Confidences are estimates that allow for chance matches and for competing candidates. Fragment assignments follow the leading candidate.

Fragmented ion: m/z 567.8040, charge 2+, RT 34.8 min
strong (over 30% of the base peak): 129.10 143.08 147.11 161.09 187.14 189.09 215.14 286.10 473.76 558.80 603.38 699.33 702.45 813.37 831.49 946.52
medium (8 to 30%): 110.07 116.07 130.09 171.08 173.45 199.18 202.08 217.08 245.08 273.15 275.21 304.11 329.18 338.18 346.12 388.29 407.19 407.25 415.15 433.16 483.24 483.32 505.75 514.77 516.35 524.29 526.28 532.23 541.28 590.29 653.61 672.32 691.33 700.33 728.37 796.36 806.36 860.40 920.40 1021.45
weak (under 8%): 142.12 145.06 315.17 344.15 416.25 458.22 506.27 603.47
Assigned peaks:
| m/z | ion |
|---|---|
| 147.11 | y(1) |
| 275.21 | y(2) |
| 388.29 | y(3) |
| 516.35 | y(4) |
| 603.38 | y(5) |
| 702.45 | y(6) |
| 831.49 | y(7) |
| 416.25 | y(7) 2+ |
| 946.52 | y(8) |
| 473.76 | y(8) 2+ |
| 524.29 | y(9) 2+ |
| 189.09 | b(2) |
| 304.11 | b(3) |
| 433.16 | b(4) |
| 532.23 | b(5) |
| 860.40 | b(8) |
| 129.10 | y(1)-H2O |
| 130.09 | y(1)-NH3 |
| 407.25 | y(7)-H2O 2+ |
| 171.08 | b(2)-H2O |
| 286.10 | b(3)-H2O |
| 415.15 | b(4)-H2O |
| 161.09 | a(2) |
| 558.80 | prec-H2O 2+ |
| 217.08 | int(TD) |
| 245.08 | int(DE) |
| 315.17 | int(VSQ) |
| 329.18 | int(SQL) |
| 344.15 | int(DEV) |
| 346.12 | int(TDE) |
Top candidate: STDEVSQLKK
Confidence: 0.99
Chemical formula: C47H83N13O19 | Monoisotopic mass: 1133.5928 Da | Error: +0.6 ppm | Share of listed intensity explained: 59% | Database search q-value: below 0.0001 | Neutral mass: 1133.593 Da

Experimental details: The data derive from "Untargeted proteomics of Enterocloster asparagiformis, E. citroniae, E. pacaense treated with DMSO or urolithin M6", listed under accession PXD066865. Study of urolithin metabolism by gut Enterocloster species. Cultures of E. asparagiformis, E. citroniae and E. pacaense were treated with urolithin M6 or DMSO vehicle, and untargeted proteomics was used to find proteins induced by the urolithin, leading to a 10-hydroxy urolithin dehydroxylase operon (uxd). Experimental condition: material: cell lysate; treatment: vehicle (DMSO); time: 4 h. Proteolytic enzyme: trypsin. The data come from Orbitrap Fusion.